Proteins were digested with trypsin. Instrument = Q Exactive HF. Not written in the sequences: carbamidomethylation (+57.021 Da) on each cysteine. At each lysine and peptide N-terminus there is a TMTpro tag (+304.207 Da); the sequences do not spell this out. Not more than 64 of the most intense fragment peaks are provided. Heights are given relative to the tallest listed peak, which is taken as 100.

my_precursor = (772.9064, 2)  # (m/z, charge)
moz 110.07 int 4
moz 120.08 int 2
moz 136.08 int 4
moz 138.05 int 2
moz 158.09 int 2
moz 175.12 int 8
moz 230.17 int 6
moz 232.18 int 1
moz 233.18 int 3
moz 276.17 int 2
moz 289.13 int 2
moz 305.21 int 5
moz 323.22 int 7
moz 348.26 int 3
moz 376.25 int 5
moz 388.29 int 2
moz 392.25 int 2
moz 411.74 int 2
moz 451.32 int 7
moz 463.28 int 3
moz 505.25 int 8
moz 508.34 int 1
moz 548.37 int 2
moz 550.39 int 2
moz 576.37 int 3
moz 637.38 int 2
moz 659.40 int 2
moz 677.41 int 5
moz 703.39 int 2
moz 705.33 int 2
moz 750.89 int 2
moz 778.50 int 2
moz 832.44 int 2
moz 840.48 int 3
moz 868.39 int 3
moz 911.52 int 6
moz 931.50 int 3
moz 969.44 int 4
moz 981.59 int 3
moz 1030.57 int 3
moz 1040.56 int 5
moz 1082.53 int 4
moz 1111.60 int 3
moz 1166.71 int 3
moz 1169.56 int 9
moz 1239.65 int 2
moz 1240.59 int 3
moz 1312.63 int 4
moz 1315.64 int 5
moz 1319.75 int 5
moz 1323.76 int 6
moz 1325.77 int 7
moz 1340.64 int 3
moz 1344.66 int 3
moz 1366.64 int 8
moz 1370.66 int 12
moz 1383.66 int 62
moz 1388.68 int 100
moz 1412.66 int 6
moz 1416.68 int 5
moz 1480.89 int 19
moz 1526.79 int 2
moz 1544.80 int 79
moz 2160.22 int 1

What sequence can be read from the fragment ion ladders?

A precursor at m/z 772.9064 with charge 2+ means a neutral mass of 1543.798 Da.

Beginning at water plus a proton (19.018), read the y ions from the C-terminus:
y1 175.12: +156.10 = R
y? 505.25: +330.13 = a gap of unknown composition
y? 705.33: +200.08 = a gap that could be A + E
y? 868.39: +163.06 = Y
y? 969.44: +101.05 = T
y? 1082.53: +113.09 = L/I
y? 1169.56: +87.03 = S
Last y ion to whole peptide (MH+): 375.25 = A with the terminal +304.21

b ions: N-terminus first, starting mass one proton (1.007):
b1 376.25: +375.24 = A with the terminal +304.21
b2 463.28: +87.03 = S
b3 576.37: +113.09 = L/I
b4 677.41: +101.04 = T
b5 840.48: +163.07 = Y
b6 911.52: +71.04 = A
b7 1040.56: +129.04 = E
b8 1111.60: +71.04 = A
b9 1239.65: +128.05 = Q
Spacing between the final b ion and MH+ minus water: 287.14 = a gap that could be M + R, or T + W

Joining the ladders at b 1239.65 and y 175.12: 131.04 = M

The match is the peptide ASLTYAEAQMR. Its calculated mass is 1543.799 Da. The mass differences alone cannot distinguish L from I.

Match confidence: 0.99
Annotated peaks:
1544.80  precursor
1169.56  y10
505.25  y4
175.12  y1
911.52  b6
305.21  tag ion
677.41  b4
376.25  b1
1040.56  b7
969.44  y8
1082.53  y9
136.08  Imm-Y
840.48  b5
576.37  b3
348.26  a1
868.39  y7
463.28  b2
1111.60  b8
289.13  y2-NH3
158.09  y1-NH3
705.33  y6
548.37  a3
659.40  b4-H2O
1239.65  b9